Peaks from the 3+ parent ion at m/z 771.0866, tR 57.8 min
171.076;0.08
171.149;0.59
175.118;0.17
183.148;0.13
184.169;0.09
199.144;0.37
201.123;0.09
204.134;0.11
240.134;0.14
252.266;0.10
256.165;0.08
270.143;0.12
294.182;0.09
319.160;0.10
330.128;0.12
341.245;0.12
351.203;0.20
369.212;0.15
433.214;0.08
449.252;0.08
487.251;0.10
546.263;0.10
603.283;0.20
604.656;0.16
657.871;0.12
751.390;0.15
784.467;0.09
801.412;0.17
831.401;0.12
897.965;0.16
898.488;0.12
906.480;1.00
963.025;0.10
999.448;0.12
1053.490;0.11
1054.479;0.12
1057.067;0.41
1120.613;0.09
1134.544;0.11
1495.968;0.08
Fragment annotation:
y1+ +K[+57.0215] 204.134
y2+ +F 351.203
y12++ 801.412
y14++ +PI 906.480
y15++ +L 963.025
y17++ +ST 1057.067
b2+ +VV 199.144
y14-NH3++ 897.965
b4-H2O+ 369.212
a2+ 171.149
int. PITH 449.252
ID: VVSTLPITHQDWLRGKEFK[+57.0215]
Certainty: 20%
Close rivals: VVSTLPITHQDWLRGKE[+57.0215]FK - 10%
Too few site-determining ions to place the modification firmly.
Observed mass: 2310.238 Da

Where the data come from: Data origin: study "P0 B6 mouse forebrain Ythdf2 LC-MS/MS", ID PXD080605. The sample material stems from Mus musculus. Digestion: trypsin. How were the spectra acquired? On Q Exactive Plus, using HCD.